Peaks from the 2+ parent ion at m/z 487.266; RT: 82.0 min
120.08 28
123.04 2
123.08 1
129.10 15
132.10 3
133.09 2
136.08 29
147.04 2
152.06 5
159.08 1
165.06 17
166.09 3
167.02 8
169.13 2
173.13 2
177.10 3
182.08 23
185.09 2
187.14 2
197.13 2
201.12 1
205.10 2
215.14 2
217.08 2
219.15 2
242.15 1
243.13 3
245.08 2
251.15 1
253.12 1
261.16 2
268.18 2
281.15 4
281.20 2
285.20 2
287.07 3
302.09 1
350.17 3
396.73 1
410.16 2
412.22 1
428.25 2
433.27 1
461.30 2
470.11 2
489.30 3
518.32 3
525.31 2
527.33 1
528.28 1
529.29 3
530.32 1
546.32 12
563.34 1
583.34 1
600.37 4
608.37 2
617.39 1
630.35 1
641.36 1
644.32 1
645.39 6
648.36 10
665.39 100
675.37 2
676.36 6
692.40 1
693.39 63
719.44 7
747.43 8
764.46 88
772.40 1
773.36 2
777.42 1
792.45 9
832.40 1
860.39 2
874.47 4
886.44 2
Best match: KRGFGFVY
Posterior probability: 99%
Modified residues: none | Formula: C48H68N12O10 | Explained intensity: 69% | Source protein: Heterogeneous nuclear ribonucleoprotein A0 (HNRNPA0, Q13151)
Peak assignments: 120.08 -> imm. F | 136.08 -> imm. Y | 182.08 -> y1 | 268.18 -> b2-17 | 281.15 -> y2 | 285.20 -> b2 | 396.73 -> b7(2+) | 461.30 -> a4 | 489.30 -> b4 | 518.32 -> a5 | 529.29 -> b5-17 | 546.32 -> b5 | 665.39 -> a6 | 675.37 -> b6-18 | 676.36 -> b6-17 | 693.39 -> b6 | 764.46 -> a7 | 792.45 -> b7

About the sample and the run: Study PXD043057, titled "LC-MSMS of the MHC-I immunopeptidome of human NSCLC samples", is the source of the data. The sample material stems from Homo sapiens. Recorded for this sample: material: lung tumor tissue; clinical group: non-small cell lung carcinoma; extract: MHC class I immunoprecipitation (W6/32), eluted peptides. No digest: the peptides were measured without adding a protease. Run on orbitrap.